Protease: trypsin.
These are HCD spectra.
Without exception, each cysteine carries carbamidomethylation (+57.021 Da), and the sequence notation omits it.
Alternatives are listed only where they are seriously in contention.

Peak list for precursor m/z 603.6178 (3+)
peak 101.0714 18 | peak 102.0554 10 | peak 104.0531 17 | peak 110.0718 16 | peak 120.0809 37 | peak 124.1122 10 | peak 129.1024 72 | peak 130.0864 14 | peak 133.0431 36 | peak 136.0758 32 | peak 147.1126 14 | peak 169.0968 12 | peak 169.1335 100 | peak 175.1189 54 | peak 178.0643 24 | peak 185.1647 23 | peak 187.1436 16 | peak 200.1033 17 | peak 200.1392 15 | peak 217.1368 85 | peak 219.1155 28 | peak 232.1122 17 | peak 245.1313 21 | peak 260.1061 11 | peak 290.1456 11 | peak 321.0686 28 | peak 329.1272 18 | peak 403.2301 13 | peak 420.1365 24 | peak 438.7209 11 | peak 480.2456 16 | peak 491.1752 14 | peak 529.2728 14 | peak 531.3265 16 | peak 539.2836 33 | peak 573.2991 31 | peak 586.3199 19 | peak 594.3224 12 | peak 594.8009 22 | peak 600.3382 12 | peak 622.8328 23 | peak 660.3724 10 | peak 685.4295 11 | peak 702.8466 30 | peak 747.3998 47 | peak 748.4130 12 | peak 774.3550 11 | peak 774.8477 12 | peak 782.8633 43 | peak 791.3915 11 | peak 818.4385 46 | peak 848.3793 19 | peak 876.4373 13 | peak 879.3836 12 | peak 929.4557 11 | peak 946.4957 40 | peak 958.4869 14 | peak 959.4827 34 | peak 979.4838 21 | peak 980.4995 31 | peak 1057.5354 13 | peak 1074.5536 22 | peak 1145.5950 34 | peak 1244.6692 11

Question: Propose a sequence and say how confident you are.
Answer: IMCCVAQQASEKIDR
Confidence: confident, 99%

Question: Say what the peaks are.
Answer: 101.0714 = Imm-Q, 102.0554 = Imm-E, 104.0531 = Imm-M, 133.0431 = Imm-C(cam), 175.1189 = y1, 200.1033 = int AQ, 217.1368 = a2, 232.1122 = int CV-CO, 245.1313 = b2, 260.1061 = int CV, 290.1456 = y2, 321.0686 = int CC, 403.2301 = y3, 420.1365 = int CCV, 491.1752 = int CCVA, 529.2728 = y9-NH3++, 531.3265 = y4, 573.2991 = y10++, 622.8328 = y11++, 660.3724 = y5, 702.8466 = y12++, 747.3998 = y6, 774.3550 = y13-NH3++, 782.8633 = y13++, 818.4385 = y7, 848.3793 = y14++, 946.4957 = y8, 1057.5354 = y9-NH3, 1074.5536 = y9, 1145.5950 = y10, 1244.6692 = y11